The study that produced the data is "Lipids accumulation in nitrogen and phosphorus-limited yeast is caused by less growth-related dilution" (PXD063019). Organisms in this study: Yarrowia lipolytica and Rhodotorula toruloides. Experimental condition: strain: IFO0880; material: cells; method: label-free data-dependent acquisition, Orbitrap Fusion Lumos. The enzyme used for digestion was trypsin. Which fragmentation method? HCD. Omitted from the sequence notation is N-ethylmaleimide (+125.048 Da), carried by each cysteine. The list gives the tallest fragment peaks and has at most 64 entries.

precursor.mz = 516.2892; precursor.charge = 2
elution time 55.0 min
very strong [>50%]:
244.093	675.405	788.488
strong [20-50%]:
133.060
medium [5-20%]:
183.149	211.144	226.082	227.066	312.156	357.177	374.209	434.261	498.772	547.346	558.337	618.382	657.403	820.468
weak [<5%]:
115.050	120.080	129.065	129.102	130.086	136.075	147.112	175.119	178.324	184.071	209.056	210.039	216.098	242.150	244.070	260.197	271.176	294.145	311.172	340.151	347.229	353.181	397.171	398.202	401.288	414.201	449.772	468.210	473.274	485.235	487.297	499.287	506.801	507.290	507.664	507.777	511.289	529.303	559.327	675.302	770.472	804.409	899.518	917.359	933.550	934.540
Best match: DQLGALSSLK
Posterior probability: 99%
Formula: C44H78N12O16
Mass error: -2.0 ppm
Share of listed intensity explained: 71%
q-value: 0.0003
Residues the ladder does not order: D1-Q2
Peak assignments:
ion	m/z
internal GA	129.065
y1-18	129.102
y1-17	130.086
y1	147.112
a2	216.098
b2-18	226.082
b2-17	227.066
internal QL	242.150
b2	244.093
y2	260.197
b3-17	340.151
y3	347.229
b3	357.177
b4-17	397.171
b4	414.201
y4	434.261
y9-18^2+	449.772
b5-17	468.210
b5	485.235
prec-18^2+	507.290
prec-17^2+	507.777
y5	547.346
y6	618.382
y7	675.405
y8-18	770.472
y8	788.488
y9-17	899.518